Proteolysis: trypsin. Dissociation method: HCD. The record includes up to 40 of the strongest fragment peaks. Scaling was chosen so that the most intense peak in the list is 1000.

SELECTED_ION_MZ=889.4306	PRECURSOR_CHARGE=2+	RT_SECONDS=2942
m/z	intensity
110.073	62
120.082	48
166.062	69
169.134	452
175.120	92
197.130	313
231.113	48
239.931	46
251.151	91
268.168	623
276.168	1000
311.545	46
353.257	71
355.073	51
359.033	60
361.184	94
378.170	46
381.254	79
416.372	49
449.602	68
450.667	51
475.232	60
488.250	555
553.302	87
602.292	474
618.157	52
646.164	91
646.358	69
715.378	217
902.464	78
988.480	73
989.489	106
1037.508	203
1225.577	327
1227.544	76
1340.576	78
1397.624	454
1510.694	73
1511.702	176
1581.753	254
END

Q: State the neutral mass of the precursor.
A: A neutral mass of 1776.847 Da follows from (m/z − 1.00728) × 2.

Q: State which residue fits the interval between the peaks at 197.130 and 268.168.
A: Difference 71.038, in line with alanine (A) (residue mass 71.037).

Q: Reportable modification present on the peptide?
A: Yes, this peptide carries deamidation on N6.

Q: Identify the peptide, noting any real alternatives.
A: PVALGN[Deamidated]GMSSFQLNGER (firm, 99%)

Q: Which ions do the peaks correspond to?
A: {"120.082": "imm(F)", "169.134": "a2", "175.120": "y1", "197.130": "b2", "268.168": "b3", "353.257": "a4", "361.184": "y3", "381.254": "b4", "475.232": "y4", "553.302": "b6", "1037.508": "y9", "1225.577": "y11", "1340.576": "y12", "1397.624": "y13", "1510.694": "y14", "1581.753": "y15"}

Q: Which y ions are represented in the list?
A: y1, y3, y4, y9, y11, y12, y13, y14 and y15.